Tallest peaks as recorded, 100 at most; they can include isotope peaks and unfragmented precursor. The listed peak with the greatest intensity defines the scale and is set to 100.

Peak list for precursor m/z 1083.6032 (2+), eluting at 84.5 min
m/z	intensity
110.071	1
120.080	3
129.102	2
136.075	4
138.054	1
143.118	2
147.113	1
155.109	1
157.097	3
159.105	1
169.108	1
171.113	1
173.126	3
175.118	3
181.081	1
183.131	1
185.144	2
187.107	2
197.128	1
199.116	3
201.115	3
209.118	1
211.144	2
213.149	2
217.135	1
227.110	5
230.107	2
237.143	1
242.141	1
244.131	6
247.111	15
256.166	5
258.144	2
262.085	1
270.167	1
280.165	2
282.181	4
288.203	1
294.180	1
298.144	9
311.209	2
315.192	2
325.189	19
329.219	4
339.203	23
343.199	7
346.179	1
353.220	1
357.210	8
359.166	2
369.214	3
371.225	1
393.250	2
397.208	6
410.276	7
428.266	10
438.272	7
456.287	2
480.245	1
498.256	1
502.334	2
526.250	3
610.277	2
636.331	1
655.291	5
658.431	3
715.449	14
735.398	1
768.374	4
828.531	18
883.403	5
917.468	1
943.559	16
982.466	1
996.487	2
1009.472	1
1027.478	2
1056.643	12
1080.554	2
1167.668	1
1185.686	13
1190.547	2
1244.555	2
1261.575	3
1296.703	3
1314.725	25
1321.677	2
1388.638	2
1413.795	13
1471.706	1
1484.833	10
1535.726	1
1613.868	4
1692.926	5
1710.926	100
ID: VGVSIPEAVEEIDIGGVTLLR (confidence 0.99)
Modified residues: none
Theoretical neutral mass: 2165.1943 Da
Cleavages seen: 17 of 20
Assignments:
* 175.118 = y1
* 288.203 = y2
* 502.334 = y4
* 658.431 = y6
* 715.449 = y7
* 828.531 = y8
* 943.559 = y9
* 1056.643 = y10
* 1185.686 = y11
* 1314.725 = y12
* 1413.795 = y13
* 1484.833 = y14
* 1613.868 = y15
* 1710.926 = y16
* 157.097 = b2
* 256.166 = b3
* 343.199 = b4
* 456.287 = b5
* 1167.668 = y11-H2O
* 1692.926 = y16-H2O
* 325.189 = b4-H2O
* 438.272 = b5-H2O
* 735.398 = b8-H2O
* 129.102 = a2
* 143.118 = int AV-CO
* 171.113 = int AV
* 187.107 = int VS
* 211.144 = int IP
* 244.131 = int GVS
* 258.144 = int GVT
* 397.208 = int PEAV
* 526.250 = int PEAVE
* 655.291 = int PEAVEE

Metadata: Cleaved with trypsin.